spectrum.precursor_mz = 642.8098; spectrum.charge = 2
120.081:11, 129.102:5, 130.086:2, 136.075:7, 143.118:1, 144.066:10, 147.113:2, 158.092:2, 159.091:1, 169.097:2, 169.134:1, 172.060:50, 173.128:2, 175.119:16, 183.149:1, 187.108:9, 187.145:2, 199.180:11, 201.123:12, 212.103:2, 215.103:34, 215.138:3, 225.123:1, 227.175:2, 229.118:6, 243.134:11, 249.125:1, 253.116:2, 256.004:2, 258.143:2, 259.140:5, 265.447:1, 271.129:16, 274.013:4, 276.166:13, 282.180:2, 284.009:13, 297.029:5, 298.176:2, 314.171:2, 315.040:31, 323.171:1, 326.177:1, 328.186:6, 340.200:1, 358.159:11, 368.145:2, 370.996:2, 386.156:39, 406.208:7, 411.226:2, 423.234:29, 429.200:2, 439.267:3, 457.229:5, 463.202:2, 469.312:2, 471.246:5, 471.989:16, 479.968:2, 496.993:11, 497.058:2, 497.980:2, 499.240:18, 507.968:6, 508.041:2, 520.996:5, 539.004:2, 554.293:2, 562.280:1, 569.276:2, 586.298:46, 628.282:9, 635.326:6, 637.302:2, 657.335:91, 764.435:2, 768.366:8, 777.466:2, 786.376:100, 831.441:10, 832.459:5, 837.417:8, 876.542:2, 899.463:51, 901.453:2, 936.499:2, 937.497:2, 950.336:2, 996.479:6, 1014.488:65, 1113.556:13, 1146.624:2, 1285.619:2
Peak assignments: 120.081 -> imm. F | 136.075 -> imm. Y | 144.066 -> a(1) | 158.092 -> y(1)-17 | 172.060 -> b(1) | 175.119 -> y(1) | 187.108 -> int VD-28 | 201.123 -> int DL-28 | 215.103 -> int VD | 229.118 -> int DL | 243.134 -> a(2) | 249.125 -> int FT | 253.116 -> b(2)-18 | 259.140 -> y(2)-17 | 271.129 -> b(2) | 276.166 -> y(2) | 314.171 -> int LEA | 328.186 -> int VDL | 358.159 -> a(3) | 368.145 -> b(3)-18 | 386.156 -> b(3) | 406.208 -> y(3)-17 | 423.234 -> y(3) | 429.200 -> int DLEA | 457.229 -> int VDLE | 471.246 -> a(4) | 499.240 -> b(4) | 569.276 -> y(4)-17 | 586.298 -> y(4) | 628.282 -> b(5) | 657.335 -> y(5) | 768.366 -> y(6)-18 | 786.376 -> y(6) | 899.463 -> y(7) | 996.479 -> y(8)-18 | 1014.488 -> y(8) | 1113.556 -> y(9)
Candidate peptides:
1. [Acetyl]-EVDLEAYFTR [confident, 99%]
Chemical formula: C58H85N13O20; Monoisotopic mass: 1283.6034 Da; Mass error: +1.3 ppm; Share of listed intensity explained: 77%; Backbone bonds with an ion: 9 of 9; Protein match: Tubulointerstitial nephritis antigen (TINAG, Q9UJW2); Protein positions: 28-37; Organism: Homo sapiens; Residues the ladder does not order: none

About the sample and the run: This sample is of Homo sapiens origin. The digest was prepared with trypsin. MS/MS fragmentation: HCD.